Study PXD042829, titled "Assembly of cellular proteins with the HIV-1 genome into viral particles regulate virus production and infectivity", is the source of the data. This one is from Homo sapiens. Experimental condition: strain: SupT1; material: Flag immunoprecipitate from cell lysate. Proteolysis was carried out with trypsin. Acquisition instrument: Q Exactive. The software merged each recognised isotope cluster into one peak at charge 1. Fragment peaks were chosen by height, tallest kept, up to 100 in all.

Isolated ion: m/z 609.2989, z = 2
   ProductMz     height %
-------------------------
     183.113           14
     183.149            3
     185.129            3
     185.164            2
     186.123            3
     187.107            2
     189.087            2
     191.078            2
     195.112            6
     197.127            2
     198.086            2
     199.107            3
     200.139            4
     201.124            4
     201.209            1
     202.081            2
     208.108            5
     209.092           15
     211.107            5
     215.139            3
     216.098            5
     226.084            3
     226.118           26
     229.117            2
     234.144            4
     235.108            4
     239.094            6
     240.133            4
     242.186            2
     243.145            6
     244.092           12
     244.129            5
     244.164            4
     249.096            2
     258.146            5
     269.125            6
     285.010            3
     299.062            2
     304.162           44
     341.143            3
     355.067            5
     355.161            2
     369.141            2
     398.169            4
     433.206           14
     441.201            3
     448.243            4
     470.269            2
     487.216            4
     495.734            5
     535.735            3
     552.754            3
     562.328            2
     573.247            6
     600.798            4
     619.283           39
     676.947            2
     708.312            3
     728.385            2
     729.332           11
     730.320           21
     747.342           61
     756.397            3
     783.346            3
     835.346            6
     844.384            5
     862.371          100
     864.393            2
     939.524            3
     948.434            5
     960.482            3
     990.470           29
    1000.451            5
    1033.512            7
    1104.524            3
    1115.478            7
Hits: {"LNKDQWEER": "99%"}
Mods: none
Calculated mass: 1216.5836 Da
Error: -0.3 ppm
Matched intensity: 61%
Backbone bonds with an ion: 7 of 8
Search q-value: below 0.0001
Protein's organism: Homo sapiens
Order not shown by the fragments: E8-R9
Fragment assignments:
862.37 → y6
747.34 → y5
304.16 → y2
619.28 → y4
990.47 → y7
730.32 → y5-NH3
433.21 → y3
244.09 → internal DQ
729.33 → y5-H2O
243.15 → internal NK
216.10 → internal DQ-CO
244.13 → internal KD
211.11 → b2-NH3
495.73 → y7(2+)
487.22 → y7-NH3(2+)
200.14 → a2
552.75 → y8(2+)
1104.52 → y8